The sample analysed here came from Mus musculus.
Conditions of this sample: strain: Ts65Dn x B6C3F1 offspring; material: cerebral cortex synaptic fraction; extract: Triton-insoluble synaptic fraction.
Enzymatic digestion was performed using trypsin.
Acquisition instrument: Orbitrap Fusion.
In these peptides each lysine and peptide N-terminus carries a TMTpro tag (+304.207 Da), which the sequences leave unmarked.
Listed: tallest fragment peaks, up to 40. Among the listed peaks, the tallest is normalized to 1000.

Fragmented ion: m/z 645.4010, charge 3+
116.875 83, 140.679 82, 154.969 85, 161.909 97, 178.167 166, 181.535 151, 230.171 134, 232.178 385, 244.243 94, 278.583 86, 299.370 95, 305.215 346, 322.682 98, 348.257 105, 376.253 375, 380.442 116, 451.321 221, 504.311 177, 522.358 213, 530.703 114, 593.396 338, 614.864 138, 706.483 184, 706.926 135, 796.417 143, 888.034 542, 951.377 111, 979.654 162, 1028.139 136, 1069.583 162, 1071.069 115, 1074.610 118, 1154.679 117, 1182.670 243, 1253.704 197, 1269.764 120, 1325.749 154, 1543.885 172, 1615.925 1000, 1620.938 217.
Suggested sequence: AQYEKLAAK
How sure: very high, 99%
Elemental formula: C70[13C]21H151N15[15N]6O23; Precursor error: -0.3 ppm; Intensity explained: 31%; Backbone bonds with an ion: 7 of 8; From protein: Neurofilament light polypeptide (Nefl, P08551); Location: 264-272; Species: Mus musculus; Observed mass: 1933.181 Da; Order not shown by the fragments: Y3-E4
Annotation: 451.321 [y1], 522.358 [y2], 593.396 [y3], 706.483 [y4], 376.253 [b1], 504.311 [b2], 796.417 [b4], 614.864 [b5²⁺], 706.926 [b7²⁺], 348.257 [a1], 305.215 [intact tag]